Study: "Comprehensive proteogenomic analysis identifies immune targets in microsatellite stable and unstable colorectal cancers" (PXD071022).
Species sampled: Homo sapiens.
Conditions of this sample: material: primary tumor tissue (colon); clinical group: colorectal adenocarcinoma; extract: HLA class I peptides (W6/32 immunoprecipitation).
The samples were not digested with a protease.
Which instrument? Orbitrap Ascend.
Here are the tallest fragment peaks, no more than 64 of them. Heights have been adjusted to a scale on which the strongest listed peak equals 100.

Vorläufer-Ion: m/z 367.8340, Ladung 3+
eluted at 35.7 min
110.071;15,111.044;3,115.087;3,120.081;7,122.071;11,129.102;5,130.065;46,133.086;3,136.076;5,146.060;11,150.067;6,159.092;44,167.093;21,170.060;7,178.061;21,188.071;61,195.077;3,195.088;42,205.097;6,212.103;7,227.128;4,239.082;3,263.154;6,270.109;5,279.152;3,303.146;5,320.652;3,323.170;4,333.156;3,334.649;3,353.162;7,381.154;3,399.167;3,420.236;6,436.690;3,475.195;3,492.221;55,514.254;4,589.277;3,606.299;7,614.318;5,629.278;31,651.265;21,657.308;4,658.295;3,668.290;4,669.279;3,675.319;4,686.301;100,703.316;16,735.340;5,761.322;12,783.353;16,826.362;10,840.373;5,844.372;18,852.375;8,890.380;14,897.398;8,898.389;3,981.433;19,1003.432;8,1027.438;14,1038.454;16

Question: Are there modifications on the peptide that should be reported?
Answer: No, none.

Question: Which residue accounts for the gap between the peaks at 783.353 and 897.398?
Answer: That is a gap of 114.045, so it matches asparagine (N) (residue mass 114.043).

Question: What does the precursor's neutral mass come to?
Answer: 1100.480 Da, the result of (m/z minus 1.00728) times 3.

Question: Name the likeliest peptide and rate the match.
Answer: {"GHYRGDPNW": 0.99}

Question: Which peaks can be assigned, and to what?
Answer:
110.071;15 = imm H,111.044;3 = ?,115.087;3 = ?,120.081;7 = ?,122.071;11 = ?,129.102;5 = ?,130.065;46 = ?,133.086;3 = ?,136.076;5 = imm Y,146.060;11 = ?,150.067;6 = ?,159.092;44 = imm W,167.093;21 = a2,170.060;7 = ?,178.061;21 = ?,188.071;61 = ?,195.077;3 = ?,195.088;42 = b2,205.097;6 = y1,212.103;7 = ?,227.128;4 = ?,239.082;3 = ?,263.154;6 = ?,270.109;5 = GDP internal,279.152;3 = ?,303.146;5 = ?,320.652;3 = ?,323.170;4 = ?,333.156;3 = ?,334.649;3 = b6-18^2,353.162;7 = ?,381.154;3 = ?,399.167;3 = y3-17,420.236;6 = ?,436.690;3 = ?,475.195;3 = ?,492.221;55 = YRGD internal,514.254;4 = b4,589.277;3 = ?,606.299;7 = ?,614.318;5 = ?,629.278;31 = ?,651.265;21 = ?,657.308;4 = ?,658.295;3 = ?,668.290;4 = b6-18,669.279;3 = b6-17,675.319;4 = ?,686.301;100 = b6,703.316;16 = ?,735.340;5 = ?,761.322;12 = ?,783.353;16 = b7,826.362;10 = ?,840.373;5 = ?,844.372;18 = ?,852.375;8 = ?,890.380;14 = y7-17,897.398;8 = b8,898.389;3 = ?,981.433;19 = ?,1003.432;8 = ?,1027.438;14 = y8-17,1038.454;16 = ?

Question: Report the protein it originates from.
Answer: Transgelin (TAGLN, Q01995), residues 143 to 151.

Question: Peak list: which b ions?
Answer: b2, b4, b6, b7 and b8.